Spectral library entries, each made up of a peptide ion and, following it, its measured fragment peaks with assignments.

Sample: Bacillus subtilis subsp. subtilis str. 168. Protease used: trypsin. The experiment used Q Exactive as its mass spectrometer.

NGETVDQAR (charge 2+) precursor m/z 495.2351
BEGIN PEAKS
102.0554, int 3 "imm E"
110.0717, int 8
119.5515, int 3
127.0507, int 4
129.1025, int 17
144.0774, int 5 "a2+"
172.0719, int 10 "b2+"
173.0921, int 6
173.1283, int 4
175.1196, int 7 "y1+"
187.0721, int 4
211.2774, int 28
220.2536, int 3
301.1152, int 9 "b3+"
374.2163, int 8 "y3+"
435.8119, int 3
437.2399, int 100
489.2419, int 8 "y4+"
588.3082, int 6 "y5+"
689.3598, int 13 "y6+"
END PEAKS
Confidence: 0.99